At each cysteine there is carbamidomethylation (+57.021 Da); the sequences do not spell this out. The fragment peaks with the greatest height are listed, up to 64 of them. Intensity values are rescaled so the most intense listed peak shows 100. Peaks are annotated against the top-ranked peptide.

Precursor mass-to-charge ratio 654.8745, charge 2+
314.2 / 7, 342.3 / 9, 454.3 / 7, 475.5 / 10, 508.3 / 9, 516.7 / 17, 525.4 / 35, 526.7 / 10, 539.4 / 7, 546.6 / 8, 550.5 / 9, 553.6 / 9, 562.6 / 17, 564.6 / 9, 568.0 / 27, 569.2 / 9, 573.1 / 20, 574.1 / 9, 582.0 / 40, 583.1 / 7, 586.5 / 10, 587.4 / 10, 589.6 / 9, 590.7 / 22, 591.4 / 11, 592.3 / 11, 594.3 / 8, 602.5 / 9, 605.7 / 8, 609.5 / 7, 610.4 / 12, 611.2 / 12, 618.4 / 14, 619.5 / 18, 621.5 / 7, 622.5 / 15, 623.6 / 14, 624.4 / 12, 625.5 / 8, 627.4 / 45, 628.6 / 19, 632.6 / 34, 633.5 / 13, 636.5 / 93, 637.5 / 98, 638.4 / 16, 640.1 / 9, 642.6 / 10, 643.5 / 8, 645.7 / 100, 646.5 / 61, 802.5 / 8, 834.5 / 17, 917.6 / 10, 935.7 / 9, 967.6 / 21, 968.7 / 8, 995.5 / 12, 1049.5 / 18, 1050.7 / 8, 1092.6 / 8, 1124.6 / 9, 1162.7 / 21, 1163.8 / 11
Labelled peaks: a3 314.2 | b3 342.3 | y4 or y8-H2O²⁺ 475.5 | b9²⁺ 525.4 | y9²⁺ 562.6 | b10²⁺ 582.0 | b5 586.5 | y5 622.5 | parent-H2O²⁺ 645.7 | b7 834.5 | b8-H2O 917.6 | b8 935.7 | y8 967.6 | y8 13C 968.7 | b9 1049.5 | b10 1162.7 | b10 13C 1163.8
Match: GKRPFTFTNLK
Confidence in the match: very high
Competing matches: -
Mods: none; Formula: C61H97N17O15; Precursor error: -0.4 ppm; Protein match: Urease accessory protein UreG (ureG, A6QJD3); Protein positions: 172-182; Organism: Staphylococcus aureus

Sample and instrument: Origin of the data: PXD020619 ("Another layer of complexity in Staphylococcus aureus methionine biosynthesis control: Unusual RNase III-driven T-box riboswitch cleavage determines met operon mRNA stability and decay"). The sample was sourced from Staphylococcus aureus subsp. aureus str. Newman. Protein cleavage by trypsin. Fragmentation used: CID. Low-resolution MS/MS; allow 0.5 m/z on fragment masses.